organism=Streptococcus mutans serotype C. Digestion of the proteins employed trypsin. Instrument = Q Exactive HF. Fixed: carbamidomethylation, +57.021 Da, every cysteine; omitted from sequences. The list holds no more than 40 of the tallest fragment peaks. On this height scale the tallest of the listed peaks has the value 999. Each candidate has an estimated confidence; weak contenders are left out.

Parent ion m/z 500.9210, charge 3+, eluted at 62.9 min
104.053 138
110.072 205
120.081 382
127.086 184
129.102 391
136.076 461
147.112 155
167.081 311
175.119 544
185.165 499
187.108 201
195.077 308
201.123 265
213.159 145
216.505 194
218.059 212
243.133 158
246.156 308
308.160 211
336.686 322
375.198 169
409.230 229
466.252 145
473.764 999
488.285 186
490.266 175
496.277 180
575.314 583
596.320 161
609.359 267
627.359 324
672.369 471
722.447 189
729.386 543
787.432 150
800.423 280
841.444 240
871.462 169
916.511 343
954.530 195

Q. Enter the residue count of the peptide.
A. The peptide is 15 residues long.

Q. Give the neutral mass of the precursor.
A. The expression (m/z − 1.00728) × 3 evaluates to 1499.741 Da.

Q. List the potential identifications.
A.
  GCLEGLAAGPSLEAR, confident

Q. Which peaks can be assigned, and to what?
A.
- 175.119: y1
- 246.156: y2
- 375.198: y3
- 488.285: y4
- 575.314: y5
- 672.369: y6
- 336.686: y6^2
- 729.386: y7
- 800.423: y8
- 871.462: y9
- 218.059: b2